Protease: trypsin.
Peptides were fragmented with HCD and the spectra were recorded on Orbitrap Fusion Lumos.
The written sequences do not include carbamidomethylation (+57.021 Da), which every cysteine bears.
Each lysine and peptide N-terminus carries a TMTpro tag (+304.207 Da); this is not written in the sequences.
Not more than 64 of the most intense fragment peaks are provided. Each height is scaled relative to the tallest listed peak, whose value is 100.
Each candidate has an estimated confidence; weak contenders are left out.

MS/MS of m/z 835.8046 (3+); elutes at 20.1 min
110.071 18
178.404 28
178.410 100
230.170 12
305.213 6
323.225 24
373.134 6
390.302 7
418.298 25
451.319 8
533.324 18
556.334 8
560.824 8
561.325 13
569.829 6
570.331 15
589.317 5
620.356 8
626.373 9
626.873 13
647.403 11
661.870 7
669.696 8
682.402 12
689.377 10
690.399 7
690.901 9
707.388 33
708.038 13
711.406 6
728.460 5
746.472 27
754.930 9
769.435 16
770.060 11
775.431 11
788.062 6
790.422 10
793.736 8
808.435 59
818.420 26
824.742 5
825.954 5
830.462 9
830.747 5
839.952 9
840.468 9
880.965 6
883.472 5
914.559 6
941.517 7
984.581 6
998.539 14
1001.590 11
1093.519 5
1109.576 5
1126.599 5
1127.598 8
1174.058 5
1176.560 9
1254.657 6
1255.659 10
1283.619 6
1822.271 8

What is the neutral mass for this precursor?
Subtract 1.00728 from the m/z and multiply the result by 3: 2504.392 Da.

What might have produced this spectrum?
IQTVPASHLQQGTASGSSK
Match confidence: 0.99
Not ruled out: none

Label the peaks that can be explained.
451.319 y1 | 682.402 y4 | 769.435 y5 | 840.468 y6 | 941.517 y7 | 998.539 y8 | 1126.599 y9 | 1254.657 y10 | 418.298 b1 | 647.403 b3 | 746.472 b4 | 914.559 b6 | 1001.590 b7 | 569.829 b8(2+) | 626.373 b9(2+) | 690.399 b10(2+) | 1109.576 y9-17 | 728.460 b4-18 | 560.824 b8-18(2+) | 390.302 a1 | 110.071 Imm-H | 305.213 cleaved tag | 626.873 b9(2+)+i | 690.901 b10(2+)+i